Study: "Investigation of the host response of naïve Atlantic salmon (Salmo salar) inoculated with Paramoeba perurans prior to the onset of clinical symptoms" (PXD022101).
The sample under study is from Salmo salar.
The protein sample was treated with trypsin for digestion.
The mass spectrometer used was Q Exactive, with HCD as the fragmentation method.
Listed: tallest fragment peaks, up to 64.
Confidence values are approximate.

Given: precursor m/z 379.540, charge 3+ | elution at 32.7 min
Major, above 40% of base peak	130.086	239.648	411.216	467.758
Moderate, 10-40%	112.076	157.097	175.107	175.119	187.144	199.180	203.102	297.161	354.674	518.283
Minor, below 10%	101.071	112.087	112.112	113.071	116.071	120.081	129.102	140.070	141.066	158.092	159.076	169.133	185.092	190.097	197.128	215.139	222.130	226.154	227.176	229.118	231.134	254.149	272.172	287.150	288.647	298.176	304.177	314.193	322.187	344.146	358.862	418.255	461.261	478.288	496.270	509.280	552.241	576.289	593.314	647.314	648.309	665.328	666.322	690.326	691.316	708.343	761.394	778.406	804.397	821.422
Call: TTILDDFRR - high, 99%
Molecular formula: C49H81N15O16
Bonds covered: 7 of 8
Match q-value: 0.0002
Species: Salmo salar
Residues whose order the peaks leave open: F7-R8
Ion assignments: 112.087 imm(R-NH3), 120.081 imm(F), 158.092 y1-NH3, 175.107 a2, 175.119 y1, 185.092 b2-H2O, 187.144 internal TI-CO, 197.128 internal TI-H2O, 199.180 internal IL-CO, 203.102 b2, 215.139 internal TI, 227.176 internal IL, 229.118 internal LD, 231.134 y3-NH3(2+), 239.648 y3(2+), 288.647 y4-NH3(2+), 297.161 y4(2+), 298.176 b3-H2O, 304.177 internal FR, 314.193 y2-NH3, 344.146 internal LDD, 354.674 y5(2+), 411.216 y6(2+), 461.261 y3-NH3, 467.758 y7(2+), 478.288 y3, 509.280 y8-H2O(2+), 518.283 y8(2+), 576.289 y4-NH3, 593.314 y4, 690.326 y5-H2O, 691.316 y5-NH3, 708.343 y5, 804.397 y6-NH3, 821.422 y6